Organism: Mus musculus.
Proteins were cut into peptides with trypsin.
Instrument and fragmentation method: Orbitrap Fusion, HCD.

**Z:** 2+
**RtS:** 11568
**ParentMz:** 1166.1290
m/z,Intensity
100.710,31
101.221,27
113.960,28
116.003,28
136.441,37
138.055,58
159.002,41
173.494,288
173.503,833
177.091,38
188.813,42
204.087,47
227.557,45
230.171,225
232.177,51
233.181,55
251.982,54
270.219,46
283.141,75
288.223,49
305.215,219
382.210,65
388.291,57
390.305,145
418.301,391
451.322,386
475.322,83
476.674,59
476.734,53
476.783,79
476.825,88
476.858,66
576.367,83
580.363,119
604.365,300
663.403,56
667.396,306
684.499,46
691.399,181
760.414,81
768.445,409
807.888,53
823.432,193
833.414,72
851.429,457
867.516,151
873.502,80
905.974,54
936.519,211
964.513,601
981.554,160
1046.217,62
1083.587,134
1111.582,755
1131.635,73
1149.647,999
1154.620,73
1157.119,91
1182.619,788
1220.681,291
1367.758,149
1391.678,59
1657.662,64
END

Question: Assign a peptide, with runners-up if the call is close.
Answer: [TMTpro]-LGESC[Carbamidomethyl]IFAPANVTSEK[TMTpro]
Match confidence: very strong

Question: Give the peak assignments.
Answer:
- internal-PAN, 283.14
- intact tag, 305.22
- internal-PANV, 382.21
- a1, 390.31
- b1, 418.30
- y1, 451.32
- b2, 475.32
- a3, 576.37
- y2, 580.36
- b3, 604.37
- a4, 663.40
- y3, 667.40
- b4, 691.40
- y4, 768.45
- a5, 823.43
- b5-H2O, 833.41
- b5, 851.43
- y5, 867.52
- a6, 936.52
- b6, 964.51
- y6, 981.55
- a7, 1083.59
- b7, 1111.58
- y8-H2O, 1131.64
- y8, 1149.65
- a8, 1154.62
- parent-H2O++, 1157.12
- b8, 1182.62
- y9, 1220.68
- y10, 1367.76